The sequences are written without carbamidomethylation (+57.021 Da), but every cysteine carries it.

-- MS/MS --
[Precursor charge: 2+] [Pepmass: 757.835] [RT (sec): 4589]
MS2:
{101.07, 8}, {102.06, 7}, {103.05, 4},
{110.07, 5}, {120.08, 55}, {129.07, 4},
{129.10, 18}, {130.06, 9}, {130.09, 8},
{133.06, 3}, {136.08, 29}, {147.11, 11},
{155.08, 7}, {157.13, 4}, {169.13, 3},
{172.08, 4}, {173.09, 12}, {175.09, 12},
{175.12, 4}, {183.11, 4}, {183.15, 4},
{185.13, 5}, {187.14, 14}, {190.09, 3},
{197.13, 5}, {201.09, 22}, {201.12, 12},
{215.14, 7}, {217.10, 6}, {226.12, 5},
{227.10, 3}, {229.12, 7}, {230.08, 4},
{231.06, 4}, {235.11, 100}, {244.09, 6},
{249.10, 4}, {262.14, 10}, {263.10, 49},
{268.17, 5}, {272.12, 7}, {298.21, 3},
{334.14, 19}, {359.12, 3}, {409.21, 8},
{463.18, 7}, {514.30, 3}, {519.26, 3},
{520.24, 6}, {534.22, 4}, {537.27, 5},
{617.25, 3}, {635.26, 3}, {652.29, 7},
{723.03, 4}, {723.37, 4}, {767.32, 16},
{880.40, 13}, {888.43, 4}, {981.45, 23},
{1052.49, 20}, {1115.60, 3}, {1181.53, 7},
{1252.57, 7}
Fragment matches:
| m/z | ion |
|---|---|
| 147.11 | y1 +K |
| 262.14 | y2 +D |
| 409.21 | y3 +F |
| 537.27 | y4 +Q |
| 652.29 | y5 +D |
| 767.32 | y6 +D |
| 880.40 | y7 +L |
| 981.45 | y8 +T |
| 1052.49 | y9 +A |
| 1181.53 | y10 +E |
| 1252.57 | y11 +A |
| 263.10 | b2 +DF |
| 334.14 | b3 +A |
| 463.18 | b4 +E |
| 534.22 | b5 +A |
| 635.26 | b6 +T |
| 129.10 | y1-H2O |
| 130.09 | y1-NH3 |
| 519.26 | y4-H2O |
| 520.24 | y4-NH3 |
| 617.25 | b6-H2O |
| 235.11 | a2 |
| 155.08 | internal AT-H2O |
| 173.09 | internal AT |
| 187.14 | internal TL-CO |
| 197.13 | internal TL-H2O |
| 201.09 | internal AE |
| 201.12 | internal LD-CO |
| 215.14 | internal TL |
| 229.12 | internal LD |
| 231.06 | internal DD |
| 244.09 | internal DQ |
| 272.12 | internal AEA |
| 359.12 | internal DDQ |
| 101.07 | Imm-Q |
| 102.06 | Imm-E |
| 120.08 | Imm-F |
Call: DFAEATLDDQFDK (0.99)
Modifications: none | Molecular formula: C66H95N15O26 | Monoisotopic mass: 1513.6573 Da | Cleavages seen: 11 of 12 | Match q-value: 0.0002 | Measured neutral mass: 1513.655 Da | Residues the ladder does not order: D1-F2

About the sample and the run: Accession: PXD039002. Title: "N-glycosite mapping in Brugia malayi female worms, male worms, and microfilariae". The sample derives from Brugia malayi. The protein sample was treated with trypsin for digestion. The peptide ions were fragmented by HCD; the mass spectrometer was Q Exactive.